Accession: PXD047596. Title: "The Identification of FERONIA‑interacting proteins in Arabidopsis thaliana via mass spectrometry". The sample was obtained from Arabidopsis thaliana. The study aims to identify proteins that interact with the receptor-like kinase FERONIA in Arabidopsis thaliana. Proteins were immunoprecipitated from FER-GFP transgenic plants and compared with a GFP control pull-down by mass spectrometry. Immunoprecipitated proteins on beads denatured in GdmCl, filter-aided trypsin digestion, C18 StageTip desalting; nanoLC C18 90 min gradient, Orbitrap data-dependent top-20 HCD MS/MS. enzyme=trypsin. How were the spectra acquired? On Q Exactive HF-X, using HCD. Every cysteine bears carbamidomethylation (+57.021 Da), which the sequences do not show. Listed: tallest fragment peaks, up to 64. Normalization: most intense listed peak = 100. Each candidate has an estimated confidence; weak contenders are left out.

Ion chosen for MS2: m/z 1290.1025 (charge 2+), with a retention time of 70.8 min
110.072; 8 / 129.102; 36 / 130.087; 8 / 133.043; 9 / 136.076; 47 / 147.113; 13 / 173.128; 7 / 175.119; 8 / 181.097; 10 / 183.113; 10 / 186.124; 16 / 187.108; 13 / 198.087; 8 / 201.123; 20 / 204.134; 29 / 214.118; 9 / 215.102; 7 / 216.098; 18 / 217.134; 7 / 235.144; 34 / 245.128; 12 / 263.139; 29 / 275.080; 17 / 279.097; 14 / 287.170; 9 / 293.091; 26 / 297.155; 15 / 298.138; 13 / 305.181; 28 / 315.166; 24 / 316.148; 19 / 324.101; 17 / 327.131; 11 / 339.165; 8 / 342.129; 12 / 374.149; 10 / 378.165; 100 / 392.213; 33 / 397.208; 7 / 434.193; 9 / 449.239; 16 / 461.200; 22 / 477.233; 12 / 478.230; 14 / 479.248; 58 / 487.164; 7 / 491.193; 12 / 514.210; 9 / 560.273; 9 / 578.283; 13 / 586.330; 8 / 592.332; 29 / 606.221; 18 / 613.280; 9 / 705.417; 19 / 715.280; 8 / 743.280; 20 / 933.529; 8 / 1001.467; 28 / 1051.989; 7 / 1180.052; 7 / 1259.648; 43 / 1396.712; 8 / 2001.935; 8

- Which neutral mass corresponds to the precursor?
  2578.190 Da, which is the difference m/z − 1.00728 multiplied by 2.

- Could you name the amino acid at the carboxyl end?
  K = lysine.

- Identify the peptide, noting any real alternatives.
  {"VYDVTPFMDDHPGGDEVLLSSTGK": "very high"}

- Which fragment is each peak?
  110.072 [immonium H], 129.102 [y1-H2O], 130.087 [y1-NH3], 136.076 [immonium Y], 147.113 [y1], 173.128 [internal VT-CO], 183.113 [internal VT-H2O], 186.124 [y2-H2O], 187.108 [y2-NH3], 201.123 [internal VT], 204.134 [y2], 215.102 [internal DV], 235.144 [a2], 245.128 [b2-H2O], 263.139 [b2], 279.097 [internal YD], 287.170 [y3-H2O], 298.138 [internal DVT-H2O], 305.181 [y3], 316.148 [internal DVT], 327.131 [internal PGGD], 378.165 [b3], 392.213 [y4], 449.239 [a4], 477.233 [b4], 479.248 [y5], 491.193 [internal PFMD], 560.273 [b5-H2O], 578.283 [b5], 592.332 [y6], 606.221 [internal PFMDD], 705.417 [y7], 743.280 [internal PFMDDH], 933.529 [y9], 1001.467 [y19²⁺], 1051.989 [y20²⁺], 1259.648 [y13], 1396.712 [y14], 2001.935 [y19]

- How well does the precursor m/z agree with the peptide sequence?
  The calculated m/z is 1290.1021, so the error is +0.3 ppm.

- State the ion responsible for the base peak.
  Peak m/z 378.165 -> b3: the first 3 residues (VYD), charge 1+.